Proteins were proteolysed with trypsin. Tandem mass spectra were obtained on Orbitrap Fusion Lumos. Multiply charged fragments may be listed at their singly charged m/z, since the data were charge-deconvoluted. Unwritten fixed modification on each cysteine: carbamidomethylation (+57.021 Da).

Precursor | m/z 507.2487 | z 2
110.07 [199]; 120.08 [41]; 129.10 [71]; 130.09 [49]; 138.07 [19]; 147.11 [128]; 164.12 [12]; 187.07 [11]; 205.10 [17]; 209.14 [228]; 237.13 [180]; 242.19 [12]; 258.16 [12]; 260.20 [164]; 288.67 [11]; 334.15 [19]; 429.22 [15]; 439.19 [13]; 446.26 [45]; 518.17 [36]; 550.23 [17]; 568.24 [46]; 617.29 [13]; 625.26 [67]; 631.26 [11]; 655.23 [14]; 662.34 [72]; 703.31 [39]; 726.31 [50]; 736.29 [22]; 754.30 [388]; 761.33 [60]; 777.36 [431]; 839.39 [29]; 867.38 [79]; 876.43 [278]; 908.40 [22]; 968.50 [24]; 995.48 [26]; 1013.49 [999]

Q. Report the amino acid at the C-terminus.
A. K = lysine.

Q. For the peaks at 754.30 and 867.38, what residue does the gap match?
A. The gap comes to 113.08. The residue that fits is leucine or isoleucine (L/I), residue mass 113.08.

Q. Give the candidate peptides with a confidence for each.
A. HVDSEGEIK
ID confidence: 0.99
Other candidates: none found

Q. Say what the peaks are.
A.
mz,ion
110.07,imm(H)
129.10,y1-H2O
130.09,y1-NH3
147.11,y1
187.07,int(EG)
209.14,a2
237.13,b2
242.19,y2-H2O
260.20,y2
334.15,b3-H2O
439.19,b4
446.26,y4
550.23,b5-H2O
568.24,b5
625.26,b6
662.34,y6
726.31,a7
736.29,b7-H2O
754.30,b7
777.36,y7
839.39,a8
867.38,b8
876.43,y8
1013.49,precursor

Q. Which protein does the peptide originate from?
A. Biotin--protein ligase (HLCS, P50747), residues 406 to 414.

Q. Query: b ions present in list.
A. b2, b4, b5, b6, b7 and b8.

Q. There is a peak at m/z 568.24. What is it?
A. m/z 568.24 corresponds to b5, i.e. the first 5 residues (HVDSE), charge 1+.